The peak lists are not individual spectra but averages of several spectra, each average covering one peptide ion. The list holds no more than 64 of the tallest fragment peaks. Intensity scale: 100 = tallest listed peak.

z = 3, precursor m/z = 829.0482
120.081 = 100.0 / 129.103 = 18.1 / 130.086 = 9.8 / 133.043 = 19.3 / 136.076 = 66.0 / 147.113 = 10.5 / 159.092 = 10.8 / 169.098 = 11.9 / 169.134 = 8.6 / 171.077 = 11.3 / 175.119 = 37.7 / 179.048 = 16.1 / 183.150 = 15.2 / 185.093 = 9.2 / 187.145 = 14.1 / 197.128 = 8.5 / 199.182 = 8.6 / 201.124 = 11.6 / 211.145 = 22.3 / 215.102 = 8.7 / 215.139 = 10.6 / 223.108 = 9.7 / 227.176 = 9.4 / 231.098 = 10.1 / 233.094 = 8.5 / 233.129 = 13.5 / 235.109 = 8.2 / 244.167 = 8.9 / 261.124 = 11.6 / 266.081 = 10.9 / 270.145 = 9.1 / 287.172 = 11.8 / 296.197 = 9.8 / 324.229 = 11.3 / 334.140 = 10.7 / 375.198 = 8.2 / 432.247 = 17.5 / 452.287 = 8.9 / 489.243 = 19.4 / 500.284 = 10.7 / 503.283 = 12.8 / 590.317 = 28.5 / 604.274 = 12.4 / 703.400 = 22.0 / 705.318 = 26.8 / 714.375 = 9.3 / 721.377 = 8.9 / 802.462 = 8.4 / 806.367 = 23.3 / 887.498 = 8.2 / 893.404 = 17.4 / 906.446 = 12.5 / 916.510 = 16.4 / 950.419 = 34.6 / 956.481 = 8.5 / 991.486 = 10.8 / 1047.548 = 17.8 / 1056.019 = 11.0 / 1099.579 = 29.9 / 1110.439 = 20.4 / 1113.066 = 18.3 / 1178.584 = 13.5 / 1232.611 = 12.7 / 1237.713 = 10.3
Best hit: IPLLQNGTFDFEC(+57.02)GSTTN(+0.98)NAER - fairly confident; else IPLLQNGTFDFEC(+57.02)GSTTNN(+0.98)AER - doubtful
Elemental formula: C105H161N29O39S
Share of listed intensity explained: 37%
Assignments, taking the likeliest candidate: imm. F 120.08 | imm. C(cam) 133.04 | y1 175.12 | a2 183.15 | b2 211.15 | b3 324.23 | y3 375.20 | PLLQ internal 452.29 | y4 489.24 | y5 604.27 | y6 705.32 | y7 806.37 | y8 893.40 | y9 950.42 | b10 1099.58

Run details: Sample organism: Escherichia coli. Fragmentation was carried out by HCD.